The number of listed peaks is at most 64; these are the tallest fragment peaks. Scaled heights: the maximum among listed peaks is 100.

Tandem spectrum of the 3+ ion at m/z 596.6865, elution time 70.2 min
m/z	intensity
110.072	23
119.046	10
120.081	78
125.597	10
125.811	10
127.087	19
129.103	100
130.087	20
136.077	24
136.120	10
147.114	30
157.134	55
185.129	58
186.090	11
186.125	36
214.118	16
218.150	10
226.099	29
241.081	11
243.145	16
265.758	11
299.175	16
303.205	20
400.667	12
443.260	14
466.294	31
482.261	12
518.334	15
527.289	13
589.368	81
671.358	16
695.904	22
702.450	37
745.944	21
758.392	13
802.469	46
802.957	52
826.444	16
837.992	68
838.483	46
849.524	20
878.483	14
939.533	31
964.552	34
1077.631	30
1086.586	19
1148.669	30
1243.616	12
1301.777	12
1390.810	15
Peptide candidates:
1. IANVNKALDFIASKGVK (99%)
PTMs: none
Molecular formula: C81H138N22O23
Error: +4.0 ppm
Matched intensity: 67%
Backbone bonds with an ion: 13 of 16
Neutral mass: 1787.038 Da
Order not shown by the fragments: N5-K6, S13-K14, G15-V16
Explained peaks:
110.072	23	?
119.046	10	?
120.081	78	imm(F)
125.597	10	?
125.811	10	?
127.087	19	?
129.103	100	y1-H2O
130.087	20	y1-NH3
136.077	24	?
136.120	10	?
147.114	30	y1
157.134	55	a2
185.129	58	b2
186.090	11	int(AN)
186.125	36	int(KG)
214.118	16	int(NV)
218.150	10	?
226.099	29	?
241.081	11	?
243.145	16	int(NK)
265.758	11	?
299.175	16	b3
303.205	20	y3
400.667	12	?
443.260	14	?
466.294	31	?
482.261	12	?
518.334	15	y5
527.289	13	?
589.368	81	y6
671.358	16	?
695.904	22	y13²⁺
702.450	37	y7
745.944	21	?
758.392	13	?
802.469	46	y15²⁺
802.957	52	?
826.444	16	?
837.992	68	y16²⁺
838.483	46	?
849.524	20	y8
878.483	14	?
939.533	31	b9
964.552	34	y9
1077.631	30	y10
1086.586	19	b10
1148.669	30	y11
1243.616	12	?
1301.777	12	?
1390.810	15	y13

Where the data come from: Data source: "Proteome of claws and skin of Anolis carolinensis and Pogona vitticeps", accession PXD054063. The study's record names Anolis carolinensis and Pogona vitticeps. Recorded for this sample: material: back skin. Digested with trypsin. MS/MS on Orbitrap Exploris 480, fragmentation by HCD.